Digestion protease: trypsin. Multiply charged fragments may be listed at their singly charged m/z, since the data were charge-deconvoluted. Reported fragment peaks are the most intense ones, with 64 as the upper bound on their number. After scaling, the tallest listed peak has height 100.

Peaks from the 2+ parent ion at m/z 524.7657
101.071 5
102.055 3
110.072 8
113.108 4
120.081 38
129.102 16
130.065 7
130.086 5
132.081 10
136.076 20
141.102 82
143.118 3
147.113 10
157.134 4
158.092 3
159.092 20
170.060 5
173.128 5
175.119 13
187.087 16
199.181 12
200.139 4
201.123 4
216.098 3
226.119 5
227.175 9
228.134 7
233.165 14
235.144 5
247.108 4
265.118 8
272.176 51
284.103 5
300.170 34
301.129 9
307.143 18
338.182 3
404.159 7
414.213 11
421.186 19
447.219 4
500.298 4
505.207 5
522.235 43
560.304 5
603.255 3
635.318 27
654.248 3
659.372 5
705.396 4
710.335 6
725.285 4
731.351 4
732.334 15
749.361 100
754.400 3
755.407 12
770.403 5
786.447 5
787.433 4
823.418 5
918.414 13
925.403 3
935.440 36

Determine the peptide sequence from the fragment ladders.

In neutral form, the 2+ precursor at m/z 524.7657 has a mass of 1047.517 Da.

The y series goes from the C-terminus, and its starting value is water plus a proton (19.018):
y1 147.113: +128.095 = K
y2 307.143: +160.030 = C(+57.02)
y3 421.186: +114.043 = N
y4 522.235: +101.049 = T
y5 635.318: +113.083 = L/I
y6 749.361: +114.043 = N
y7 935.440: +186.079 = W
From the last y ion to the whole peptide (MH+): 113.08 = L/I

b ladder, starting at 1.007 for a proton, read from the N-terminus:
b2 300.170: +299.163 = a gap, perhaps L/I + W
b3 414.213: +114.043 = N

It matches IWNLTNC(+57.02)K, which is 1047.517 Da by calculation. The mass differences alone cannot distinguish L from I.

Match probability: 99%
Fragment annotation:
* 129.102 = y1-H2O
* 130.086 = y1-NH3
* 147.113 = y1
* 159.092 = W immonium
* 200.139 = internal NL-CO
* 216.098 = internal TN
* 228.134 = internal NL
* 272.176 = a2
* 300.170 = b2
* 301.129 = internal WN
* 307.143 = y2
* 404.159 = y3-NH3
* 414.213 = b3
* 421.186 = y3
* 505.207 = y4-NH3
* 522.235 = y4
* 635.318 = y5
* 731.351 = y6-H2O
* 732.334 = y6-NH3
* 749.361 = y6
* 918.414 = y7-NH3
* 935.440 = y7